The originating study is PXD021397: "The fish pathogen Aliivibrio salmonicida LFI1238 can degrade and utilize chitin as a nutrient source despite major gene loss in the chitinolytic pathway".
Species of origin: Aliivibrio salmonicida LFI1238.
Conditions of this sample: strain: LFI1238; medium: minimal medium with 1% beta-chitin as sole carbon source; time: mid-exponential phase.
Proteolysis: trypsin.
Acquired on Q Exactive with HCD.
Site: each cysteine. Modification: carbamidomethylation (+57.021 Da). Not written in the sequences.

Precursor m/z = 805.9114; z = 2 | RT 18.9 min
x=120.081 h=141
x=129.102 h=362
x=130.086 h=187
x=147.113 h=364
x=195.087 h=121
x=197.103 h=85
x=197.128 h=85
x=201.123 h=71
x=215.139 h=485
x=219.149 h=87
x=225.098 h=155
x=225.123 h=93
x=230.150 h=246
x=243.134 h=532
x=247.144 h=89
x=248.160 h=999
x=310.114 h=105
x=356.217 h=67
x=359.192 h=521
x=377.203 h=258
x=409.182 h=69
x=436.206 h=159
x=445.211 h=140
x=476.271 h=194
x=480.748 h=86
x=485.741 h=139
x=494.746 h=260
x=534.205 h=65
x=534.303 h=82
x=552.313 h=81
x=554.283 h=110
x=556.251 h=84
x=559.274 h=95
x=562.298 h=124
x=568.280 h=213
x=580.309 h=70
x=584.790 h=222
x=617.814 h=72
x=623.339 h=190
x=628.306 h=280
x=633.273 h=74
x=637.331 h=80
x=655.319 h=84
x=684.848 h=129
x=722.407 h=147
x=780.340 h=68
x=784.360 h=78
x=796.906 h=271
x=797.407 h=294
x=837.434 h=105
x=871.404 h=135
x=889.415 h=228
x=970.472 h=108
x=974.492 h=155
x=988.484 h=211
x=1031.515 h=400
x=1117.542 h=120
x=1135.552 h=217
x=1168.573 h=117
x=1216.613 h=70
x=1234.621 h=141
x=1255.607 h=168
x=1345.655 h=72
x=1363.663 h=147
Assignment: ELISHGHDVFVETK
Match probability: 99%
Theoretical neutral mass: 1609.8100 Da
Cleavages seen: 12 of 13
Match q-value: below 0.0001
Source protein: Alanine dehydrogenase (aladh, B6ENN0)
Protein positions: 25-38
Protein's organism: Aliivibrio salmonicida
Observed mass: 1609.808 Da
Residues whose order the peaks leave open: E1-L2
Peak assignments: 120.081 imm. F, 129.102 y1-H2O, 130.086 y1-NH3, 147.113 y1, 195.087 int. HG, 197.103 int. SH-CO, 201.123 int. IS, 215.139 a2, 219.149 int. VF-CO, 225.098 int. SH, 225.123 b2-H2O, 230.150 y2-H2O, 243.134 b2, 247.144 int. VF, 248.160 y2, 310.114 int. GHD, 356.217 b3, 359.192 y3-H2O, 377.203 y3, 409.182 int. GHDV, 436.206 b8-H2O^2, 445.211 b8^2, 476.271 y4, 485.741 b9-H2O^2, 494.746 b9^2, 552.313 a5, 559.274 b10-H2O^2, 562.298 b5-H2O, 568.280 b10^2, 580.309 b5, 584.790 y10^2, 617.814 b11^2, 623.339 y5, 628.306 y11^2, 637.331 b6, 684.848 y12^2, 722.407 y6, 796.906 precursor-H2O^2, 797.407 precursor-H2O^2 isotope, 837.434 y7, 871.404 b8-H2O, 889.415 b8, 970.472 b9-H2O, 974.492 y8, 988.484 b9, 1031.515 y9, 1117.542 b10-H2O, 1135.552 b10, 1168.573 y10, 1216.613 b11-H2O, 1234.621 b11, 1255.607 y11, 1345.655 b12-H2O, 1363.663 b12